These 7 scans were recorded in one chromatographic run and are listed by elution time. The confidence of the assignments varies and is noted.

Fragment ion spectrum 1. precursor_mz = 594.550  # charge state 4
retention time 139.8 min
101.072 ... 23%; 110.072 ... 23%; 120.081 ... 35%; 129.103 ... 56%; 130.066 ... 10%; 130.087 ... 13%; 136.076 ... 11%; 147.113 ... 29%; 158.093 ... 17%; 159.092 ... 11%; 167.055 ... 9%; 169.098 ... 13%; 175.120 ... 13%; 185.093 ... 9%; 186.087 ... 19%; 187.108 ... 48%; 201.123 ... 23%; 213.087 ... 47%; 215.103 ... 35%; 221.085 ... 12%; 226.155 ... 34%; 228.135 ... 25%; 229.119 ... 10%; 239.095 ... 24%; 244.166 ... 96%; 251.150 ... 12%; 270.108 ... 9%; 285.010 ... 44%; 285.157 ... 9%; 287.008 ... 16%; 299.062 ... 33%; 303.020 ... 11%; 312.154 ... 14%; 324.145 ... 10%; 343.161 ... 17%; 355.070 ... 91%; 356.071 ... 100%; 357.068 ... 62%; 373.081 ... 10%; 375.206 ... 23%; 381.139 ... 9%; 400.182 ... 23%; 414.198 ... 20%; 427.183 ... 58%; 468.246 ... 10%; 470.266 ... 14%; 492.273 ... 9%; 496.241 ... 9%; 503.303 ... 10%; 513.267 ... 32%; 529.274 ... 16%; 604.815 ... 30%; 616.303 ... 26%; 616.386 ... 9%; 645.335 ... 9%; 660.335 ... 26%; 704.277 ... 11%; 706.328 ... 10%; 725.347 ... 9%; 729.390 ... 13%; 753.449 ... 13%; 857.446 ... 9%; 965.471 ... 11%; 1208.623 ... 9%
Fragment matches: 147.113 [y1 +K], 244.166 [y2 +P], 375.206 [y3 +M], 503.303 [y4 +K], 616.386 [y5 +L], 753.449 [y6 +H], 470.266 [y7^2 +W], 1208.623 [y10 +GPD], 604.815 [y10^2], 215.103 [b2 +VD], 513.267 [b5 +INA], 725.347 [b7 +PD], 129.103 [y1-H2O], 130.087 [y1-NH3], 226.155 [y2-H2O], 660.335 [y11-NH3^2], 496.241 [b5-NH3], 187.108 [a2], 270.108 [internal GPD], 285.157 [internal VQG], 312.154 [internal PDV], 343.161 [internal DIN], 400.182 [internal DVQG], 414.198 [internal DINA], 427.183 [internal PDVD], 101.072 [imm(Q)], 110.072 [imm(H)], 159.092 [imm(W)]
Shortlist:
- VDINAPDVDVQGPDWHLKMPK selected as M+1	55%
- VDINAPDVDVQ(deam)GPDWHLKMPK	30%

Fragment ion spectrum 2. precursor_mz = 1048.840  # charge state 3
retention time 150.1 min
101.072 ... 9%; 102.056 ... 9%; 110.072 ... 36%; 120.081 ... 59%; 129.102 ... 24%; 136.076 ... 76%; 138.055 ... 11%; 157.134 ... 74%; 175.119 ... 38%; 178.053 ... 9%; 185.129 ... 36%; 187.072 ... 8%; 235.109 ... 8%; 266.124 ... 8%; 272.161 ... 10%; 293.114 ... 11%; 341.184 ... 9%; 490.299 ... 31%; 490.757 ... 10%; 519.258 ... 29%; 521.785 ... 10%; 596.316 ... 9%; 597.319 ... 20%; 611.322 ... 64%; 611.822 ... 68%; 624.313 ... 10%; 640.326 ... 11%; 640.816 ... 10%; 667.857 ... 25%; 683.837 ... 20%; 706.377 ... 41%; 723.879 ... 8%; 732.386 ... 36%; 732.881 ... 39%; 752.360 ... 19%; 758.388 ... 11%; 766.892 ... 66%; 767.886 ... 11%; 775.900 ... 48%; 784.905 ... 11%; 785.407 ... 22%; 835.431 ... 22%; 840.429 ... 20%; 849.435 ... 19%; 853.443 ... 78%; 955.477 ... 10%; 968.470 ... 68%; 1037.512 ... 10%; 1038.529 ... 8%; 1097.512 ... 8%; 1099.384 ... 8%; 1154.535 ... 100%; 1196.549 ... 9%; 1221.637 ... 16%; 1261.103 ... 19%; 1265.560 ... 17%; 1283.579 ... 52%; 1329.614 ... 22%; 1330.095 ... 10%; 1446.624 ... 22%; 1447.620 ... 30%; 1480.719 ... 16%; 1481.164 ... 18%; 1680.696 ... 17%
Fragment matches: 175.119 [y1 +R], 490.299 [y4 +TLT], 706.377 [y6 +SE], 853.443 [y7 +F], 968.470 [y8 +D], 1097.512 [y9 +E], 1154.535 [y10 +G], 1283.579 [y11 +E], 185.129 [b2 +AL], 272.161 [b3 +S], 624.313 [b6 +SQH], 1221.637 [b11], 611.322 [b11^2], 667.857 [b12^2 +I], 732.386 [b13^2 +E], 775.900 [b14^2 +S], 849.435 [b15^2 +F], 835.431 [y7-H2O], 1265.560 [y11-H2O], 341.184 [b4-H2O], 766.892 [b14-H2O^2], 840.429 [b15-H2O^2], 157.134 [a2], 596.316 [a6], 187.072 [internal EG], 235.109 [internal SF], 266.124 [internal QH], 293.114 [internal YE], 101.072 [imm(Q)], 102.056 [imm(E)], 110.072 [imm(H)], 120.081 [imm(F)], 136.076 [imm(Y)], 597.319 [a6 isotope], 611.822 [b11^2 isotope], 732.881 [b13^2 isotope]
Shortlist:
- ALSSQHQARIEIESFYEGEDFSETLTR selected as M+1	90%

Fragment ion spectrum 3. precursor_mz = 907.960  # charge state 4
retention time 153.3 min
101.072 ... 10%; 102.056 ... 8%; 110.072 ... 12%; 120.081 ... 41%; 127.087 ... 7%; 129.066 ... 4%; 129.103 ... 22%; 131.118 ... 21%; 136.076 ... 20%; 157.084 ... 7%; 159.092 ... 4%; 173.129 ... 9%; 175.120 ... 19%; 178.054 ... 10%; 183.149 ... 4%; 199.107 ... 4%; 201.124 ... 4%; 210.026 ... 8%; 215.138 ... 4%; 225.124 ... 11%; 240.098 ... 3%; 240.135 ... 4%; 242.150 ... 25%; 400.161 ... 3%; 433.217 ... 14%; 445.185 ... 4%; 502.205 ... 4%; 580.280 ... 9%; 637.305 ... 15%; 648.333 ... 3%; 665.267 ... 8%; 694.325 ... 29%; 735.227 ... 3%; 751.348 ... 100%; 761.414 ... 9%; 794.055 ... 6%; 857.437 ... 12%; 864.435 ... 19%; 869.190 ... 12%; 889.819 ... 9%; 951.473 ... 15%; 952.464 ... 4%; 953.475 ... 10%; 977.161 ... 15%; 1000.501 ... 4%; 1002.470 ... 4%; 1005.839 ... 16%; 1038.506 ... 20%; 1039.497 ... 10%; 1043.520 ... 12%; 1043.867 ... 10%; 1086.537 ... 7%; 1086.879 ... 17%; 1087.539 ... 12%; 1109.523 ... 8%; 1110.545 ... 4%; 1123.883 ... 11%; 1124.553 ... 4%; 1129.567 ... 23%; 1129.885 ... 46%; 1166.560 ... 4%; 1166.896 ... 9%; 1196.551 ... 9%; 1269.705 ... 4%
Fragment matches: 175.120 [y1 +R], 857.437 [y20^3], 1005.839 [y25^3], 1043.520 [y26^3 +L], 1086.537 [y27^3 +E], 1129.567 [y28^3 +E], 242.150 [b2 +LQ], 225.124 [b2-NH3], 101.072 [imm(Q)], 102.056 [imm(E)], 1086.879 [y27^3 isotope]
Shortlist:
- LQEELSAATDRIC(cam)SLQEEQQQLREQNELIR selected as M+1	55%

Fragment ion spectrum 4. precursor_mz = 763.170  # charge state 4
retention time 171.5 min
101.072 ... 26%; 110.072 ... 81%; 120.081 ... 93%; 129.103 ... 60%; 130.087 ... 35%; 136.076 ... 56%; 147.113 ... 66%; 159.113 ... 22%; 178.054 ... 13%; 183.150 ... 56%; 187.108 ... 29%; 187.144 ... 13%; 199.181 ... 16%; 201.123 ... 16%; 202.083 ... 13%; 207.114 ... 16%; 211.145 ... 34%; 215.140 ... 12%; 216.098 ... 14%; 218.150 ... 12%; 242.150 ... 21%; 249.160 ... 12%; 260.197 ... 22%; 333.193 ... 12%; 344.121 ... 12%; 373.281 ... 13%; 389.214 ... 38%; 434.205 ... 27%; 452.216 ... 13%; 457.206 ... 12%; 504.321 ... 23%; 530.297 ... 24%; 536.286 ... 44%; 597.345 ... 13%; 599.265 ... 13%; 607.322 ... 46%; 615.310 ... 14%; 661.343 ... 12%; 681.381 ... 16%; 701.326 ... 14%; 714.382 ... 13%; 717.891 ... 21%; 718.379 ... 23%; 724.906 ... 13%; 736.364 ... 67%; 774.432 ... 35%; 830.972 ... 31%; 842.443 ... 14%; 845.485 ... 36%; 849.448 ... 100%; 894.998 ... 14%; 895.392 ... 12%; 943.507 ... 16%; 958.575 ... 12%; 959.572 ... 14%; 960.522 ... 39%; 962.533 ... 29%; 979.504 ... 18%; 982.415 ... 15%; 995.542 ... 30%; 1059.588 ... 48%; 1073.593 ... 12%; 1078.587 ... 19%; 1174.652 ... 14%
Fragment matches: 147.113 [y1 +K], 218.150 [y2 +A], 389.214 [y4 +GN], 536.286 [y5 +F], 607.322 [y6 +A], 736.364 [y7 +E], 849.448 [y8 +L], 962.533 [y9 +L], 1059.588 [y10 +P], 530.297 [y10^2], 187.108 [b2 +VS], 615.310 [b7], 714.382 [b8 +V], 842.443 [b9 +Q], 979.504 [b10 +H], 661.343 [b13^2 +VKD], 717.891 [b14^2 +I], 774.432 [b15^2 +I], 830.972 [b16^2 +L], 894.998 [b17^2 +Q], 995.542 [b19^2 +SN], 129.103 [y1-H2O], 130.087 [y1-NH3], 201.123 [y2-NH3], 159.113 [a2], 183.150 [internal PL-CO], 202.083 [internal SN], 211.145 [internal PL], 216.098 [internal QS], 242.150 [internal LQ], 101.072 [imm(Q)], 110.072 [imm(H)], 120.081 [imm(F)]
Shortlist:
- VSGGGEKVQHVKDIILQSNPLLEAFGNAK selected as M+1	90%

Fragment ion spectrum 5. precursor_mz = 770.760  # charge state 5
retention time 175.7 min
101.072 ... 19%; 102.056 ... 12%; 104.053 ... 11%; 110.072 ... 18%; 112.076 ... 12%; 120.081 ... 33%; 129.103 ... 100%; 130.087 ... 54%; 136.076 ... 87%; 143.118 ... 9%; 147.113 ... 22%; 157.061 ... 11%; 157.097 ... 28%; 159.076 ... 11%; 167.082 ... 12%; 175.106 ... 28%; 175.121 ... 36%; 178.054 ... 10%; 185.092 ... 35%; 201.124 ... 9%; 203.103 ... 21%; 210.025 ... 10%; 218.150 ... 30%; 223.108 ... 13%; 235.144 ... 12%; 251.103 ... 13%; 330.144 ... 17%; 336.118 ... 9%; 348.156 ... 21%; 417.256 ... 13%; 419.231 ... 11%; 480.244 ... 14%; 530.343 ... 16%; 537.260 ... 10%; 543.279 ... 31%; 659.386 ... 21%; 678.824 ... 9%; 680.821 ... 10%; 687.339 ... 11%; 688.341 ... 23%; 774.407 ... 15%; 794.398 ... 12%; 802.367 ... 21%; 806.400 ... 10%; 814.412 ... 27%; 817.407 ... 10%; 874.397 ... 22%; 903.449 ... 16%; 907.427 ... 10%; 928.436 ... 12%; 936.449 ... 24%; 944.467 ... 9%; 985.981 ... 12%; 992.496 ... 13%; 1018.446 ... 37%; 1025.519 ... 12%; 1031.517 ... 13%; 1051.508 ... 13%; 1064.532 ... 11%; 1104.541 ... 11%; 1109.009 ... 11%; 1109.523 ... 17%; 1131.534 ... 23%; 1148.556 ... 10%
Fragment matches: 175.121 [y1 +R], 417.256 [y3 +NK], 530.343 [y4 +I], 659.386 [y5 +E], 774.407 [y6 +D], 903.449 [y7 +E], 814.412 [y12^2], 543.279 [y12^3], 936.449 [y14^2 +ED], 985.981 [y15^2 +V], 1051.508 [y16^2 +M], 1109.009 [y17^2 +D], 944.467 [y22^3], 687.339 [b6], 802.367 [b7 +D], 1018.446 [b9 +SE], 1131.534 [b10 +L], 874.397 [b15^2], 928.436 [b23^3], 678.824 [b12-NH3^2], 101.072 [imm(Q)], 102.056 [imm(E)], 104.053 [imm(M)], 136.076 [imm(Y)], 688.341 [b6 isotope]
Shortlist:
- SDQSRLDSELKNMQDMVEDYRNKYEDEINKR selected as M+1	75%
- SDQSRLDSELKN(deam)MQDMVEDYRNKYEDEINKR	5%
- SDQSRLDSELKNMQ(deam)DMVEDYRNKYEDEINKR	5%

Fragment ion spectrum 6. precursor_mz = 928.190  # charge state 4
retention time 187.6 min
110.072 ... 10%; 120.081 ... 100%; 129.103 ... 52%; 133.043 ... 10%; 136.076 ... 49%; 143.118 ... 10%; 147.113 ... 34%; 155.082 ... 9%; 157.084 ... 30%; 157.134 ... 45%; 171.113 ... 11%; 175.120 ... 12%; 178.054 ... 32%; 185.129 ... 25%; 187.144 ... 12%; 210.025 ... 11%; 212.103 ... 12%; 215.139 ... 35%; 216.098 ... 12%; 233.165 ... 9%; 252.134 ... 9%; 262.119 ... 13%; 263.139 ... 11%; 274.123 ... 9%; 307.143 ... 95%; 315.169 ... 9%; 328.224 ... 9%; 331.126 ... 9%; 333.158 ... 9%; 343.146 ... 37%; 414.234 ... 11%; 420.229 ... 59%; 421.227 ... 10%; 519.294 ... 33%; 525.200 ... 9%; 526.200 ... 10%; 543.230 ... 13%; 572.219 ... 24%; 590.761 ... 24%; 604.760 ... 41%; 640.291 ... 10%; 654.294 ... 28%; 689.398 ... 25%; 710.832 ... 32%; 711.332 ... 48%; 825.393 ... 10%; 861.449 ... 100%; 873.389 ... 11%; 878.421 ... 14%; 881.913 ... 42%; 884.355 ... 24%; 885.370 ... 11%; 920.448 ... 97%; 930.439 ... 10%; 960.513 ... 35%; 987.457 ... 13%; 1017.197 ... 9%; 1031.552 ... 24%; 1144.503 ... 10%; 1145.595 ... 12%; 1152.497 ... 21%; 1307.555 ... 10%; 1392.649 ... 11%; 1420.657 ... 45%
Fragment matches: 147.113 [y1 +K], 307.143 [y2 +C(cam)], 420.229 [y3 +L], 519.294 [y4 +V], 689.398 [y6 +GI], 861.449 [y8 +GD], 960.513 [y9 +V], 1031.552 [y10 +A], 1145.595 [y11 +N], 185.129 [b2 +AL], 543.230 [b5 +END], 640.291 [b6 +P], 604.760 [b10^2], 1307.555 [b11 +V], 654.294 [b11^2], 1420.657 [b12 +I], 710.832 [b12^2], 881.913 [b15^2 +PMN], 930.439 [b16^2 +P], 987.457 [b17^2 +N], 129.103 [y1-H2O], 873.389 [b15-NH3^2], 1144.503 [b20-NH3^2], 157.134 [a2], 143.118 [internal AV-CO], 171.113 [internal AV], 212.103 [internal NP], 216.098 [internal NT], 262.119 [internal FN], 274.123 [internal LC(cam)], 331.126 [internal NTN(deam)], 110.072 [imm(H)], 120.081 [imm(F)], 133.043 [imm(C(cam))], 711.332 [b12^2 isotope]
Shortlist:
- ALENDPDC(cam)RHVIPMNPNTN(deam)DLFNAVGDGIVLC(cam)K	45%
- ALENDPDC(cam)RHVIPMNPNTNDLFNAVGDGIVLC(cam)K selected as M+1	35%
- ALENDPDC(cam)RHVIPMNPNTNDLFN(deam)AVGDGIVLC(cam)K	10%
- ALENDPDC(cam)RHVIPMNPN(deam)TNDLFNAVGDGIVLC(cam)K	5%

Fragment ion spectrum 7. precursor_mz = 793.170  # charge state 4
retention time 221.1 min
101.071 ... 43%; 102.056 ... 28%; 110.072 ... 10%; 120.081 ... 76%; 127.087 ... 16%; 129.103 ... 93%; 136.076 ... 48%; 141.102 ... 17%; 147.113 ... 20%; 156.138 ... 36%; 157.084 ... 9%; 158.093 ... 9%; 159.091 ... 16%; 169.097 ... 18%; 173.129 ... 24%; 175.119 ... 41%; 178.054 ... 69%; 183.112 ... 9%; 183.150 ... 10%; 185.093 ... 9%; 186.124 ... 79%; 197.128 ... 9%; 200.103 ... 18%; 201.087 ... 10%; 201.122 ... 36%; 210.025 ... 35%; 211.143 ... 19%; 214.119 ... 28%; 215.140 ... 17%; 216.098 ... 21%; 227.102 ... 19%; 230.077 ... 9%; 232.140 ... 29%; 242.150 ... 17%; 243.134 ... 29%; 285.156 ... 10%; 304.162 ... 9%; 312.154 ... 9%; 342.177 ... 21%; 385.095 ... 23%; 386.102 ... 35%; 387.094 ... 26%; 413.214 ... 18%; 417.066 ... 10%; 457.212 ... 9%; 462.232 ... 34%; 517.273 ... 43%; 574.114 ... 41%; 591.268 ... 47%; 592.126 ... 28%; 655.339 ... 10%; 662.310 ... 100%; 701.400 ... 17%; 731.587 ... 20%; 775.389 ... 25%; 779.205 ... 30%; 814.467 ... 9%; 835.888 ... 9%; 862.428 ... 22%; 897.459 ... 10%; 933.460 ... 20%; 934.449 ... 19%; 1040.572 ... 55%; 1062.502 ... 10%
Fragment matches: 175.119 [y1 +R], 232.140 [y2 +G], 462.232 [y4 +TE], 591.268 [y5 +E], 662.310 [y6 +A], 775.389 [y7 +L], 862.428 [y8 +S], 933.460 [y9 +A], 1062.502 [y10 +E], 214.119 [b2 +NV], 342.177 [b3 +Q], 413.214 [b4 +A], 655.339 [b6 +LE], 897.459 [b8 +IE], 158.093 [y1-NH3], 186.124 [a2], 101.071 [imm(Q)], 102.056 [imm(E)]
Shortlist:
- NVQALEIELQ(deam)SQLALKQSLEASLAETEGR	30%
- NVQALEIELQSQLALKQ(deam)SLEASLAETEGR	30%
- NVQALEIELQSQ(deam)LALKQSLEASLAETEGR	25%
- NVQALEIELQSQLALKQSLEASLAETEGR selected as M+1	10%

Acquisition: Sampled organism(s): Homo sapiens. Conditions of this sample: material: peripheral blood mononuclear cells; treatment: inflammatory stimulation; extract: cytoplasmic protein fraction; method: Q Exactive, shotgun LC-MS/MS. The peptides come from proteins digested with trypsin. For these spectra the fragmentation method was HCD.